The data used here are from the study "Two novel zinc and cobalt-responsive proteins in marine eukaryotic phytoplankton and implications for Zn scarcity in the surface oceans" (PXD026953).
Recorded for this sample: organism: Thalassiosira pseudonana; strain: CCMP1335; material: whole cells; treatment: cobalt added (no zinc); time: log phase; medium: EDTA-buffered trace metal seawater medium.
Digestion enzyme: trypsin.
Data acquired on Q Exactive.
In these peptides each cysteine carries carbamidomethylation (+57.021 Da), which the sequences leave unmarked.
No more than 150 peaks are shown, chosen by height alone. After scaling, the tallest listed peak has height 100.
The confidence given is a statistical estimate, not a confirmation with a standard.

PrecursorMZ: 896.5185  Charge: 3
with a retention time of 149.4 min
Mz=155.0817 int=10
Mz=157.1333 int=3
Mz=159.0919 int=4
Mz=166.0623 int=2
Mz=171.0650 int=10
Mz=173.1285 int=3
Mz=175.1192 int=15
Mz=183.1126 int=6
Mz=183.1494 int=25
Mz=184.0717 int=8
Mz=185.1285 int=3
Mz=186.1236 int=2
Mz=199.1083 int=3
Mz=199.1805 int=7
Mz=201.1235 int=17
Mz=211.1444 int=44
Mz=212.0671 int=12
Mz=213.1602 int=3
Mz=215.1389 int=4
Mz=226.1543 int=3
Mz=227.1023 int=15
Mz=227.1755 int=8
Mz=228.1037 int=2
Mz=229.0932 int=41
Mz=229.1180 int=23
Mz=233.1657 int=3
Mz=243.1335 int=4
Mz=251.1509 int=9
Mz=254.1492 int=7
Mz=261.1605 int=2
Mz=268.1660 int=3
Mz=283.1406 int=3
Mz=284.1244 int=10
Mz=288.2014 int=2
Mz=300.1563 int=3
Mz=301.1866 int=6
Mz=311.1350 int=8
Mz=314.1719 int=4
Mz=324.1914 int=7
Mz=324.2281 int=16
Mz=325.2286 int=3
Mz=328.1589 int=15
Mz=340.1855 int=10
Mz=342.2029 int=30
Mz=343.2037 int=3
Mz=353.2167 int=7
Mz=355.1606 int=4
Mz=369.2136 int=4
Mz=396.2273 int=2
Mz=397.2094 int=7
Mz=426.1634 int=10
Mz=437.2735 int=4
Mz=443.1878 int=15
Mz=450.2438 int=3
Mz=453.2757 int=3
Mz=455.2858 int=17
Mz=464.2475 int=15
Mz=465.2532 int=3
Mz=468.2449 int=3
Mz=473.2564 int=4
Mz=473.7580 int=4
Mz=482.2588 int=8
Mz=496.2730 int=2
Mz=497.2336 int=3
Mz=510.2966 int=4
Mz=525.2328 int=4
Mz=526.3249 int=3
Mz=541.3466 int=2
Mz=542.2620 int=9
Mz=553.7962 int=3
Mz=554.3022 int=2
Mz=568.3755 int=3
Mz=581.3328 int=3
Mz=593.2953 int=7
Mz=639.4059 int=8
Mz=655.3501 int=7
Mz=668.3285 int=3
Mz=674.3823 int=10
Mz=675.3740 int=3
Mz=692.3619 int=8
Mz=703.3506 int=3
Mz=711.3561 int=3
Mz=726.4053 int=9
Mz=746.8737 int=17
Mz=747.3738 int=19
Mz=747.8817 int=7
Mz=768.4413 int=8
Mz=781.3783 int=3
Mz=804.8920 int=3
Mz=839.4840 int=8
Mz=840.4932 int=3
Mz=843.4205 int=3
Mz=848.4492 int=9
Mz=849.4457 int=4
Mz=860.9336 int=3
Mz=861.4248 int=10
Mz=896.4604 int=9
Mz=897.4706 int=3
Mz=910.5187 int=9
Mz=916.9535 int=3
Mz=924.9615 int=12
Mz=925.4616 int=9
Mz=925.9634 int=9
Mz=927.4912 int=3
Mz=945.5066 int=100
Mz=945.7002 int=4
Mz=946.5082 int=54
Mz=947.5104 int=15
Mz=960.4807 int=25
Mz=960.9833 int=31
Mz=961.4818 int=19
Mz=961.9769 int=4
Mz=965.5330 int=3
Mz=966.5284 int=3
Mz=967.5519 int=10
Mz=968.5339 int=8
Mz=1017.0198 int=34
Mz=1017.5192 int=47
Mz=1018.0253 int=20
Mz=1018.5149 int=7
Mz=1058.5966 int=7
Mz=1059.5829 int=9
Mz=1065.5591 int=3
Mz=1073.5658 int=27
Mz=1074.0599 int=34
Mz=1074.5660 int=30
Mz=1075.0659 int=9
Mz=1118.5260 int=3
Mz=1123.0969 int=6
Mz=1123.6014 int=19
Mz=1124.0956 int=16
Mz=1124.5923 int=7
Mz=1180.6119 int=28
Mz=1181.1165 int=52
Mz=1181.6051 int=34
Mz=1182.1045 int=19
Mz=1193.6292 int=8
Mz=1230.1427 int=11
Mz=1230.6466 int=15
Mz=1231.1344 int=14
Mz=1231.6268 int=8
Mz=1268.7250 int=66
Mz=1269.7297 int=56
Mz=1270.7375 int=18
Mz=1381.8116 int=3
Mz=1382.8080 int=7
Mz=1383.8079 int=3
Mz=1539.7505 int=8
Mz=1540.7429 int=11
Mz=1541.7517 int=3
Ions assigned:
* 201.1235 = a(2)
* 226.1543 = y(2)-18
* 229.1180 = b(2)
* 254.1492 = int. PGV
* 268.1660 = int. LPG
* 284.1244 = int. GPE
* 301.1866 = y(3)
* 314.1719 = int. LAE
* 324.1914 = b(3)-18
* 324.2281 = int. ILP
* 325.2286 = int. ILP+i
* 340.1855 = int. PEI
* 342.2029 = b(3)
* 343.2037 = b(3)+i
* 353.2167 = int. PGVV
* 355.1606 = int. AGPE
* 397.2094 = int. GPEI
* 437.2735 = b(4)-18
* 455.2858 = b(4)
* 464.2475 = y(4)
* 465.2532 = y(4)+i
* 473.2564 = y(9)^2
* 473.7580 = y(9)^2+i
* 482.2588 = int. PGVVE
* 568.3755 = b(5)
* 593.2953 = y(5)
* 639.4059 = b(6)
* 692.3619 = y(6)
* 768.4413 = b(7)
* 839.4840 = b(8)
* 840.4932 = b(8)+i
* 848.4492 = y(8)
* 849.4457 = y(8)+i
* 910.5187 = b(9)
* 927.4912 = y(9)-18
* 945.5066 = y(9)
* 946.5082 = y(9)+i
* 947.5104 = y(9)+2i
* 967.5519 = b(10)
* 1058.5966 = y(10)
* 1193.6292 = b(12)
* 1268.7250 = y(12)
* 1269.7297 = y(12)+i
* 1270.7375 = y(12)+2i
* 1381.8116 = y(13)
Peptide call: EVLILAEAAGPEILPLLPGVVEYGPK (prob. 98%)
PTMs: none
Formula: C127H207N27O36
Precursor mass error: +5.2 ppm
Cleavages seen: 19 of 25
From protein: Uncharacterized protein (THAPSDRAFT_8713, B8LBT9)
Protein positions: 97-122
Neutral mass: 2686.534 Da
Residues whose order the peaks leave open: E1-V2, P11-E12, P15-L16, G19-V20, G24-K26